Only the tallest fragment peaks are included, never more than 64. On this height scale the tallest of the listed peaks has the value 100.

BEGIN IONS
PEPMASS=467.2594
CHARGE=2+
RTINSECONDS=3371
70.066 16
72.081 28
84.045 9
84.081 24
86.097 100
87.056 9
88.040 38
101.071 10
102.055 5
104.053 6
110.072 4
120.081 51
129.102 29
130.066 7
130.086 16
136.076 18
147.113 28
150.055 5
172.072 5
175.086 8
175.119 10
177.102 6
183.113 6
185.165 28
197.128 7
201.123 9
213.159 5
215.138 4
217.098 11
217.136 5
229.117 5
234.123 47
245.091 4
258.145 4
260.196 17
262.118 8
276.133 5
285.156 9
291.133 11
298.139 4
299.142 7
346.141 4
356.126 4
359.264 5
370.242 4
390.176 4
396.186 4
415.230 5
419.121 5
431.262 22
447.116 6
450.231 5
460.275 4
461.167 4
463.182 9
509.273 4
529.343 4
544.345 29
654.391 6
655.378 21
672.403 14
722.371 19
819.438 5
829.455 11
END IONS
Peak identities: y(1) (147.113) | y(2) (260.196) | y(4) (431.262) | y(5) (544.345) | y(6) (672.403) | b(2) (262.118) | b(3) (390.176) | y(1)-H2O (129.102) | y(1)-NH3 (130.086) | y(6)-NH3 (655.378) | b(2)-NH3 (245.091) | a(1) (87.056) | a(2) (234.123) | int. GN (172.072) | int. FQ (276.133) | int. LGN (285.156) | imm Q-NH3 (84.045) | imm K-NH3 (84.081) | imm L/I (86.097) | imm Q (101.071) | imm F (120.081)
First choice: NFQLGNLK
Match confidence: 99%
PTMs: none
Theoretical neutral mass: 932.5080 Da
Precursor mass error: -4.0 ppm
Share of listed intensity explained: 56%
Backbone bonds with an ion: 5 of 7
Protein: Sialic acid-specific 9-O-acetylesterase (PBR_0354, D8DY05)
Position in protein: 463-470
Neutral mass: 932.504 Da
Order taken from the database: N1-F2, G5-N6

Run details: The sample originates from Segatella baroniae B14. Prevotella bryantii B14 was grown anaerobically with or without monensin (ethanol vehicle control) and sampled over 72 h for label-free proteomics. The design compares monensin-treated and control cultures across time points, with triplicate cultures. Sample details: strain: B14; material: cells; medium: M2-B. Proteolytic enzyme: trypsin. Setup: Q Exactive HF, HCD.